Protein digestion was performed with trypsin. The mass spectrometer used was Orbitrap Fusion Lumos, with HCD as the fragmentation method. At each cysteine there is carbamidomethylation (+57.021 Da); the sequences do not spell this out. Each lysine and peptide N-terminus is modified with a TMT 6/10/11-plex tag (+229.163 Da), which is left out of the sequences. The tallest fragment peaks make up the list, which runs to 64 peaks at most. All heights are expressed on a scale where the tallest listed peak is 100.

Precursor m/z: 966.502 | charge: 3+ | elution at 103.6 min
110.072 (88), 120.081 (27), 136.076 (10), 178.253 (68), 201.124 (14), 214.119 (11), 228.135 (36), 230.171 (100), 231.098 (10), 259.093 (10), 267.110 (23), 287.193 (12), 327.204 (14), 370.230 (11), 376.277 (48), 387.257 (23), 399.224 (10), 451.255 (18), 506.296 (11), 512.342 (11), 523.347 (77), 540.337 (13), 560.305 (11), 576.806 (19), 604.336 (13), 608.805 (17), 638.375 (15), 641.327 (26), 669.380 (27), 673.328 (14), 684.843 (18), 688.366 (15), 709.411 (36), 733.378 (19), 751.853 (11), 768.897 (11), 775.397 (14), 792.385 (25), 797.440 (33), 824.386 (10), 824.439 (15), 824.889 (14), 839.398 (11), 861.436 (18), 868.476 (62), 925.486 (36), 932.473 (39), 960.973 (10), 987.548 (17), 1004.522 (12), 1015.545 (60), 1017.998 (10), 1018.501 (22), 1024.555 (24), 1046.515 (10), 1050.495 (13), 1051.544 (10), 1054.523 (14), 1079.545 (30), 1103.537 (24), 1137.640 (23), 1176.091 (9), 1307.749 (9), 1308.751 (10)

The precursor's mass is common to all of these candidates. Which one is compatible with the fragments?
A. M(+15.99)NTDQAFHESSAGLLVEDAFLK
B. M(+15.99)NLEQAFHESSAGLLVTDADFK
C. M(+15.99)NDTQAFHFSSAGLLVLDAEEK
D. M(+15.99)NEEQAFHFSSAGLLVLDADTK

(B)
Matches among the b and y ions: 1 for A, 17 for B, 1 for C and 1 for D.

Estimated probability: 0.99
Annotated peaks: 110.072 = immonium H, 120.081 = immonium F, 230.171 = tag ion, 376.277 = y1, 523.347 = y2, 540.337 = b3-CH4SO, 604.336 = b3, 608.805 = b8²⁺, 638.375 = y3, 669.380 = b4-CH4SO, 673.328 = b9²⁺, 709.411 = y4, 733.378 = b4, 751.853 = b11-NH3²⁺, 797.440 = b5-CH4SO, 824.386 = b13²⁺, 824.439 = y5, 824.889 = b13²⁺ M+1, 861.436 = b5, 868.476 = b6-CH4SO, 925.486 = y6, 932.473 = b6, 1015.545 = b7-CH4SO, 1024.555 = y7, 1051.544 = a7, 1079.545 = b7, 1137.640 = y8, 1307.749 = y10, 1308.751 = y10 M+1